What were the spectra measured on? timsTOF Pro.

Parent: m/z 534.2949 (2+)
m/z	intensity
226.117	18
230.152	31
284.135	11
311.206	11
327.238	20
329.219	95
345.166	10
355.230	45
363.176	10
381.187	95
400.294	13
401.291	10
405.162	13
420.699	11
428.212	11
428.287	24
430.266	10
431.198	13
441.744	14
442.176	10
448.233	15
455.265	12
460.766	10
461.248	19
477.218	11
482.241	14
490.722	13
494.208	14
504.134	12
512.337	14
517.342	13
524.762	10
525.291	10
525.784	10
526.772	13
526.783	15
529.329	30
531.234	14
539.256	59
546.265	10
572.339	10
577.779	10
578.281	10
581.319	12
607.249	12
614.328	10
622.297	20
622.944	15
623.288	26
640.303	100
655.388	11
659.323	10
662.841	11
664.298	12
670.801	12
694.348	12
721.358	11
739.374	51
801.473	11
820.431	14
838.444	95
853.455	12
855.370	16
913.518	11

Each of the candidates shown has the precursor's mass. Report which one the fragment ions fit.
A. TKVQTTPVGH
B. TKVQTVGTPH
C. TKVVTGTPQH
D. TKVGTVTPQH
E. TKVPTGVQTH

Choice C, TKVVTGTPQH.

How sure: almost certain, 99%
Interpreted peaks: {"y2": 284.135, "y3": 381.187, "y4": 482.241, "y5": 539.256, "y6": 640.303, "y7": 739.374, "y8": 838.444, "b2": 230.152, "b3": 329.219, "b4": 428.287, "b5": 529.329, "y3-H2O": 363.176, "y6-H2O": 622.297, "y6-NH3": 623.288, "y7-H2O": 721.358, "y8-H2O": 820.431, "b3-H2O": 311.206, "a4": 400.294, "p-H2O++": 525.291, "p-NH3++": 525.784, "int PQ": 226.117, "int KVV": 327.238}